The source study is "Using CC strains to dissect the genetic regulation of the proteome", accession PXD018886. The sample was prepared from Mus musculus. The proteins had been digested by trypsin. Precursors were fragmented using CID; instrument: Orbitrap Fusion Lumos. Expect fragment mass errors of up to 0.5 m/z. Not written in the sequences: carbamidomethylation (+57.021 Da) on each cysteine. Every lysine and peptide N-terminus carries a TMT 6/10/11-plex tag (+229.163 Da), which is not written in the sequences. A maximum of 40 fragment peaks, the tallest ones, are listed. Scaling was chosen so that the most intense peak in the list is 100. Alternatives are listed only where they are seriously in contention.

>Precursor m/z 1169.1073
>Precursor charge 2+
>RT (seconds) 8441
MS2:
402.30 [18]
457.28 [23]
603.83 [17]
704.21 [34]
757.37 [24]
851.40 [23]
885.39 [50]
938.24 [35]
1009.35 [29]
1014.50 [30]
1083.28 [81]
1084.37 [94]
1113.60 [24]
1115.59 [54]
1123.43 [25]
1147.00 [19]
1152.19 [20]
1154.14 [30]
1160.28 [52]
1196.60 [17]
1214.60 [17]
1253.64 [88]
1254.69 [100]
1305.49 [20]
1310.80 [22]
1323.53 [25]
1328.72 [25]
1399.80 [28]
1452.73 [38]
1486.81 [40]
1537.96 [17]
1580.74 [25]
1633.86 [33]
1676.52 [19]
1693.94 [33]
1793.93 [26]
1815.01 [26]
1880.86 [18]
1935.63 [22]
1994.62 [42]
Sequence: INSCFSANTVEQIIENLR
Certainty: very high, 99%
Precursor mass error: +0.1 ppm
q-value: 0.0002
Protein: 3-hydroxyisobutyryl-CoA hydrolase, mitochondrial (Hibch, Q8QZS1)
Location: 267-284
Measured neutral mass: 2336.200 Da
Fragment annotation: 402.30 = y3, 757.37 = y6, 885.39 = y7, 1014.50 = y8, 1113.60 = y9, 1214.60 = y10, 1328.72 = y11, 1399.80 = y12, 1486.81 = y13, 1633.86 = y14, 1793.93 = y15, 1880.86 = y16, 1994.62 = y17, 457.28 = b2, 704.21 = b4, 851.40 = b5, 938.24 = b6, 1009.35 = b7, 1123.43 = b8, 1323.53 = b10, 1452.73 = b11, 1580.74 = b12, 1693.94 = b13, 1310.80 = y11-18, 1305.49 = b10-18, 1196.60 = y10-18 or a9, 1160.28 = parent-18^2